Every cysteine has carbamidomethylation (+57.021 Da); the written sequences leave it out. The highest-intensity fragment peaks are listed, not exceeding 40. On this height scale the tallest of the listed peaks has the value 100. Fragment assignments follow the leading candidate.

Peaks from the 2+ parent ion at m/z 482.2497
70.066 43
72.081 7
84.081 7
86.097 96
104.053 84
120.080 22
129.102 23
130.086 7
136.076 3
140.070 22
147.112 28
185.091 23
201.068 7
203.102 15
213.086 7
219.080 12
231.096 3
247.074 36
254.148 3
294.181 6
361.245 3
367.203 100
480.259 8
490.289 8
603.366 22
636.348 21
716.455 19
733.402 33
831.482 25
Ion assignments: y6(2+) 367.203; P immonium 70.066; y6 733.402; y1 147.112; y1-H2O 129.102; F immonium 120.080; y5 636.348; a2 203.102; y3 480.259; b2-H2O 213.086; V immonium 72.081; y1-NH3 130.086; K-NH3 immonium 84.081; y2 294.181; b2 231.096; int PGV 254.148
Possible identities:
  ETPGVWFK - 99%
Elemental formula: C47H66N10O12 | Monoisotopic mass: 962.4862 Da | Explained intensity: 48% | Bond coverage: 5 of 7 | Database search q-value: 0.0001 | Protein match: RNA helicase (hrpA, Q88EC0)

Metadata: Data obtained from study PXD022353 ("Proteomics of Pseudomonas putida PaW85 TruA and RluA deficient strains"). Derived from Pseudomonas putida KT2440. Recorded for this sample: strain: PaW85 (KT2440 isogenic); material: whole cells; genotype: rluA deletion; medium: M9 glucose + casamino acids; time: mid-log phase. Peptides were produced with trypsin as the protease. Which instrument? LTQ Orbitrap XL.